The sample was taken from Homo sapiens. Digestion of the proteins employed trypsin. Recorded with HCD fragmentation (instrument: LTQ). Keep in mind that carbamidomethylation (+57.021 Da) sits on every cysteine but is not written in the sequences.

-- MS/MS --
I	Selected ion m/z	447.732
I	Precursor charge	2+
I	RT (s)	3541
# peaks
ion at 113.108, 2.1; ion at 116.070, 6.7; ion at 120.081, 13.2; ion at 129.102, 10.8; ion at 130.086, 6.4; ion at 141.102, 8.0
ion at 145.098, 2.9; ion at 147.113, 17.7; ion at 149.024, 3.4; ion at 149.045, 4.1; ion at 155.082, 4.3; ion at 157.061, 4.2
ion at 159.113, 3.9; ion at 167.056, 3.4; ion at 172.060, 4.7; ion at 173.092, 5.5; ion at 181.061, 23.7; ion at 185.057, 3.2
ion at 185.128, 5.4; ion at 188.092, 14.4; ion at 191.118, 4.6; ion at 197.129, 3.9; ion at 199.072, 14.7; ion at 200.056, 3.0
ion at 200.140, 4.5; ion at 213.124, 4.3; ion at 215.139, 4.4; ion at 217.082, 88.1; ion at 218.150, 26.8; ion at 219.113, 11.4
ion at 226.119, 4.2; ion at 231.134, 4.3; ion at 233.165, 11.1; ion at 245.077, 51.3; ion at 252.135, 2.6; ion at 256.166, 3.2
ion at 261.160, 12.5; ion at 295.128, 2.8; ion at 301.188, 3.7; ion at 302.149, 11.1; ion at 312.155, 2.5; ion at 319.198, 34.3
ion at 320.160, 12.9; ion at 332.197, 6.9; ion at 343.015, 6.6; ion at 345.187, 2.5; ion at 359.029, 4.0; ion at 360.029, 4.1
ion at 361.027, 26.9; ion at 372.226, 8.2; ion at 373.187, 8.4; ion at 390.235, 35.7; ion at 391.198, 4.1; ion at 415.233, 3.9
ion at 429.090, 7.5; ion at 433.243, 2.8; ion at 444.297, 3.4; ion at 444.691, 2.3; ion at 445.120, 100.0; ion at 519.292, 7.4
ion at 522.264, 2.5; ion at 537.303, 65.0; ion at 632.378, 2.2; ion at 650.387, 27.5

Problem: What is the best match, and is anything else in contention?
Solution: DEIFATAK (very high)

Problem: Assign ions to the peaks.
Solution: 147.113 -> y1, 218.150 -> y2, 319.198 -> y3, 390.235 -> y4, 537.303 -> y5, 650.387 -> y6, 245.077 -> b2, 129.102 -> y1-H2O, 130.086 -> y1-NH3, 200.140 -> y2-H2O, 301.188 -> y3-H2O, 372.226 -> y4-H2O, 519.292 -> y5-H2O, 632.378 -> y6-H2O, 217.082 -> a2, 145.098 -> int AT-CO, 155.082 -> int AT-H2O, 173.092 -> int AT, 191.118 -> int FA-CO, 219.113 -> int FA, 233.165 -> int IF-CO, 261.160 -> int IF, 302.149 -> int FAT-H2O, 320.160 -> int FAT, 332.197 -> int IFA, 391.198 -> int FATA, 433.243 -> int IFAT, 120.081 -> F immonium

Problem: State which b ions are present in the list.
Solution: b2.

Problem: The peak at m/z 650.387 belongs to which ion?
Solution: m/z 650.387 = y6; the last 6 residues (IFATAK), charge 1+.

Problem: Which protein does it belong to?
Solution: Myosin-11 (MYH11, P35749), residues 1669 to 1676.